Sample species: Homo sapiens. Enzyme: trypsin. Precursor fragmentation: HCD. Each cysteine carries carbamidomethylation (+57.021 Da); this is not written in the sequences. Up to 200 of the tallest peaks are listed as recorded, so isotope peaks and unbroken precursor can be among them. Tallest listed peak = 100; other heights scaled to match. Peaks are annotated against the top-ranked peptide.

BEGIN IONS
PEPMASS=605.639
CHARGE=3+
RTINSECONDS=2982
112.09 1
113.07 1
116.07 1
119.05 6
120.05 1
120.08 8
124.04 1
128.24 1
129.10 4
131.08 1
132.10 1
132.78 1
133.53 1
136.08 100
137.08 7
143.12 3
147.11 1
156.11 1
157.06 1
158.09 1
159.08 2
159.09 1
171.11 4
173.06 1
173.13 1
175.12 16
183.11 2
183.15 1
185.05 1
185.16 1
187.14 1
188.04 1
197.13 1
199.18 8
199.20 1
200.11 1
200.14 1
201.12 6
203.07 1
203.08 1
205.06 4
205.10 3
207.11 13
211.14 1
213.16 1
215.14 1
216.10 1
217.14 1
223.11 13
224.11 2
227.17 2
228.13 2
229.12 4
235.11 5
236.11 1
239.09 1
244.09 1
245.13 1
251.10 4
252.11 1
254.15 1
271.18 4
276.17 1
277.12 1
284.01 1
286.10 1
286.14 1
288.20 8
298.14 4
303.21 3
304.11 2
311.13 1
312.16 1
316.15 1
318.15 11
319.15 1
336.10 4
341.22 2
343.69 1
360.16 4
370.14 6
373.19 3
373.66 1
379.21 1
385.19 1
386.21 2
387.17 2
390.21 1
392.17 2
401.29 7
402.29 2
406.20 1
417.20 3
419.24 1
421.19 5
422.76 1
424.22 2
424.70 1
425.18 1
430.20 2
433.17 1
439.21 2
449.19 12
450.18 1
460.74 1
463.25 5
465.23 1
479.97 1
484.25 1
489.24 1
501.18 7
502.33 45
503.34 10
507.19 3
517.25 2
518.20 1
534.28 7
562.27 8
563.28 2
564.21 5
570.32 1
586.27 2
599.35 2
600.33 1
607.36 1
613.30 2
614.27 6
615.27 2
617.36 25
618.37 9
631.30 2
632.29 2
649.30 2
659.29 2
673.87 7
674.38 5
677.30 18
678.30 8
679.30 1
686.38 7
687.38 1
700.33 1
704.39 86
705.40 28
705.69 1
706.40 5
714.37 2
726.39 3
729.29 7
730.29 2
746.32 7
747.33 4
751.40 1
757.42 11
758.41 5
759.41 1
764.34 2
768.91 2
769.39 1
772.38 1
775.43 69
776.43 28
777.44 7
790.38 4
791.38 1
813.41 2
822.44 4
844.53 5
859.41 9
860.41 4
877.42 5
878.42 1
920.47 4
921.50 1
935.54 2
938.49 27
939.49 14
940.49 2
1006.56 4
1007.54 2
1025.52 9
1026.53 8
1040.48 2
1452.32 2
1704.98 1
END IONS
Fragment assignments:
- 112.09: immonium R-NH3
- 131.08: internal AS-CO
- 136.08: immonium Y
- 137.08: immonium Y 13C
- 143.12: a2
- 158.09: y1-NH3
- 159.08: internal AS
- 171.11: b2
- 173.13: internal LS-CO
- 175.12: y1
- 183.11: internal LS-H2O
- 185.05: internal SD-H2O
- 187.14: internal TL-CO
- 197.13: internal TL-H2O
- 199.18: internal LI-CO
- 201.12: internal LS
- 203.07: internal SD
- 205.06: internal GM(+15.99)
- 207.11: internal YA-CO
- 215.14: internal TL
- 217.14: internal MI-CO
- 223.11: internal SY-CO
- 224.11: internal SY-CO 13C
- 227.17: internal LI
- 229.12: internal ID
- 235.11: internal YA
- 245.13: internal MI
- 251.10: internal SY
- 252.11: internal SY 13C
- 254.15: b3-CH4SO
- 271.18: y2-NH3
- 286.10: internal SDT-H2O
- 288.20: y2
- 298.14: internal DLS-H2O
- 304.11: internal SDT
- 316.15: internal DLS
- 318.15: b3
- 319.15: b3 13C
- 336.10: internal GM(+15.99)M
- 343.69: y6-H2O^2
- 360.16: internal MID
- 379.21: y7-H2O^2
- 385.19: b4-CH4SO
- 392.17: internal M(+15.99)MI
- 401.29: y3
- 402.29: y3 13C
- 417.20: internal SDTL
- 421.19: a4
- 449.19: b4
- 460.74: y8-H2O^2
- 502.33: y4
- 503.34: y4 13C
- 507.19: internal M(+15.99)MID
- 534.28: a5
- 562.27: b5
- 563.28: b5 13C
- 599.35: y5-H2O
- 600.33: y5-NH3
- 613.30: b6-CH4SO
- 617.36: y5
- 618.37: y5 13C
- 649.30: a6
- 659.29: b6-H2O
- 677.30: b6
- 678.30: b6 13C
- 679.30: b6 13C2
- 686.38: y6-H2O
- 687.38: y6-H2O 13C
- 704.39: y6
- 705.40: y6 13C
- 706.40: y6 13C2
- 757.42: y7-H2O
- 772.38: b7-H2O
- 775.43: y7
- 776.43: y7 13C
- 777.44: y7 13C2
- 790.38: b7
- 813.41: b8-CH4SO
- 859.41: b8-H2O
- 860.41: b8-H2O 13C
- 877.42: b8
- 878.42: b8 13C
- 920.47: y8-H2O
- 938.49: y8
- 939.49: y8 13C
- 940.49: y8 13C2
- 1025.52: y9
- 1026.53: y9 13C
- 1040.48: b9
Best candidate: LGM(+15.99)MIDLSYASDTLIR (confidence 0.95)
Mods: oxidation on M3
Chemical formula: C78H131N19O26S2
Bond coverage: 14 of 15
Protein match: Dipeptidase 3 (DPEP3, Q9H4B8)
Species: Homo sapiens
Measured neutral mass: 1813.895 Da